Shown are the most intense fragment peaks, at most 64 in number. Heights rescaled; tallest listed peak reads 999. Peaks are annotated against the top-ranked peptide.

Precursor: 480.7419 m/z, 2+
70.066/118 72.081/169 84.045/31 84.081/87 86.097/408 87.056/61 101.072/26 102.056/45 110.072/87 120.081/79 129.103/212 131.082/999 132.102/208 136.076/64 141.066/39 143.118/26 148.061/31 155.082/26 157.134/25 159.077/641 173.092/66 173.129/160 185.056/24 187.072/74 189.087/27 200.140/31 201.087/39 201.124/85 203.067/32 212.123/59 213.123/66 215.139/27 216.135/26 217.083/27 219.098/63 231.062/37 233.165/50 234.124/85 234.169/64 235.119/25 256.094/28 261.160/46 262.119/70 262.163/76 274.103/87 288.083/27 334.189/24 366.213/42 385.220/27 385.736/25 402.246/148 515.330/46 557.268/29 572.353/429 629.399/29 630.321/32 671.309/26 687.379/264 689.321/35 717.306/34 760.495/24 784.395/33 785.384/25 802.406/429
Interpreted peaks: 131.08 = a2 | 159.08 = b2 | 572.35 = y5 | 802.41 = y7 | 86.10 = L/I immonium | 687.38 = y6 | 132.10 = y1 | 402.25 = y3 | 274.10 = b3 | 187.07 = AD internal | 87.06 = N immonium | 515.33 = y4 | 141.07 = b2-H2O | 231.06 = DD internal | 784.40 = y7-H2O | 203.07 = DD-CO internal | 256.09 = b3-H2O | 385.22 = y3-NH3 | 288.08 = DDG internal | 785.38 = y7-NH3
Rank 1: SADDGIRNL, 99%
Mods: none | Chemical formula: C38H65N13O16 | Calculated monoisotopic mass: 959.4672 Da | Bonds covered: 6 of 8 | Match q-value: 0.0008 | From protein: Beta-2-syntrophin (SNTB2, Q13425) | Organism: Homo sapiens | Residues the ladder does not order: S1-A2, R7-N8

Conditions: The material is from Homo sapiens. Sample details: strain: HAP1; material: cultured cells; extract: HLA class I immunopeptides (W6/32 immunoprecipitation). Protease: none. These are HCD spectra acquired on Q Exactive HF.